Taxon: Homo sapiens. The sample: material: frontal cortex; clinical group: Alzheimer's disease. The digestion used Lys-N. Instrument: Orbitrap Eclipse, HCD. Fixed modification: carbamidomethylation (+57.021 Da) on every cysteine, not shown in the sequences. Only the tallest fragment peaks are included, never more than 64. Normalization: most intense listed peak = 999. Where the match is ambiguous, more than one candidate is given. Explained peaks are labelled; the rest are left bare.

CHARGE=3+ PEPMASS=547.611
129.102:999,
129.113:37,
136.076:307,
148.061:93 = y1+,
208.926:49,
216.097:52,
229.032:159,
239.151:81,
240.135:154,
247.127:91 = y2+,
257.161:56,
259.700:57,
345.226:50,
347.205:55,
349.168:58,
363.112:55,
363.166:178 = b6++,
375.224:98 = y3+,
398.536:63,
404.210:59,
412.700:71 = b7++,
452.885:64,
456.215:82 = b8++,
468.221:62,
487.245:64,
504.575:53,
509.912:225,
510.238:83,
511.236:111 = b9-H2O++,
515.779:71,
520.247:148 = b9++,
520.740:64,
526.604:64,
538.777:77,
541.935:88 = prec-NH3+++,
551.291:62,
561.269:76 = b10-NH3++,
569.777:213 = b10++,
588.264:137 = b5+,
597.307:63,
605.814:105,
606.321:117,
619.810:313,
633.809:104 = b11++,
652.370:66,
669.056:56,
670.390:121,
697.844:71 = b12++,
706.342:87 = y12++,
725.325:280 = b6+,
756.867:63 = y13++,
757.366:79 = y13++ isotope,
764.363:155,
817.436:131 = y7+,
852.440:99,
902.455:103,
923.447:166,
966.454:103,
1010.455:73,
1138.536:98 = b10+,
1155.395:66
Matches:
1. KTNEDHVSQVQKVE [secure]
Bond coverage: 11 of 13 | From protein: IQ motif and SEC7 domain-containing protein 1 (IQSEC1, Q6DN90) | Location: 713-726 | Organism: Homo sapiens | Measured neutral mass: 1639.811 Da